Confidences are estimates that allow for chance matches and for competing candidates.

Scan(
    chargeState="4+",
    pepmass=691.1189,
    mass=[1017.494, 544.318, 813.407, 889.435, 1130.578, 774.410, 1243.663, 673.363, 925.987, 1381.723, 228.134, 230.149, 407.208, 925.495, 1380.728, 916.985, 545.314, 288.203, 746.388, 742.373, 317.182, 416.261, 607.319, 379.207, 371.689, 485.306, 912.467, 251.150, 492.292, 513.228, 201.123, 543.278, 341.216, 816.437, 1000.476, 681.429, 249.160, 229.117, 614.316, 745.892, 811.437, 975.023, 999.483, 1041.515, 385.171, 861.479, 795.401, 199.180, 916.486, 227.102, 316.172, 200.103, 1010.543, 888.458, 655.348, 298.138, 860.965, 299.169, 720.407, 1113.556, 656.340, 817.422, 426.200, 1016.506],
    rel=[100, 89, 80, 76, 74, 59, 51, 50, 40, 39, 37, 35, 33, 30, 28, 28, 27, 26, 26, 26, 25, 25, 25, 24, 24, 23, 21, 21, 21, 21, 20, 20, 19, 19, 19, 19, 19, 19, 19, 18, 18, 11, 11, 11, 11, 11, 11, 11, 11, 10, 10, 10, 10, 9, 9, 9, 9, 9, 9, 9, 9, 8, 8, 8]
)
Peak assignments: 1017.494 is y_8 | 544.318 is y_4 | 813.407 is b_8 | 889.435 is y_7 | 1130.578 is y_9 | 774.410 is y_6 | 1243.663 is y_10 | 673.363 is y_5 | 925.987 is y_15²⁺ 13C | 1381.723 is b_13 | 230.149 is b_2 | 407.208 is b_8²⁺ | 925.495 is y_15²⁺ | 1380.728 is y_11 | 916.985 is y_15-NH3²⁺ | 545.314 is y_4 13C | 288.203 is y_2 | 746.388 is y_12-NH3²⁺ | 742.373 is b_7 | 317.182 is b_3 | 416.261 is y_3 | 379.207 is int. LQH | 371.689 is b_7²⁺ | 912.467 is b_9 | 251.150 is int. HL | 492.292 is int. LQHL | 201.123 is int. VE-CO | 543.278 is b_5 | 341.216 is int. VLQ | 816.437 is b_15²⁺ | 1000.476 is y_8-NH3 | 229.117 is int. VE | 614.316 is b_6 | 745.892 is y_12-H2O²⁺ | 811.437 is y_13²⁺ | 975.023 is y_16²⁺ | 999.483 is y_8-H2O | 1041.515 is b_10 | 385.171 is int. SPEA | 861.479 is y_14²⁺ 13C | 795.401 is b_8-H2O | 916.486 is y_15-H2O²⁺ | 227.102 is int. PE | 200.103 is int. AQ | 1010.543 is y_17²⁺ | 298.138 is int. PEA | 860.965 is y_14²⁺ | 299.169 is b_3-H2O | 1113.556 is y_9-NH3 | 656.340 is y_5-NH3 | 426.200 is int. PEAQ
Proposed peptide: TKSPEAQAVEVLQHLIQDTQ[Deamidated]QQIR
Match confidence: 65%
Next best: TKSPEAQAVEVLQHLIQDTQQ[Deamidated]QIR (30%)

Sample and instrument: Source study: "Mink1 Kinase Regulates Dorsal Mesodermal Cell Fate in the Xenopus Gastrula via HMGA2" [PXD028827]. Species sampled: Xenopus tropicalis. Recorded for this sample: material: whole embryo lysate, soluble fraction; genotype: mink1 crispant; treatment: Cas9 with mink1 sgRNA injection; time: stage 11.5. The instrument used was LTQ Orbitrap Elite.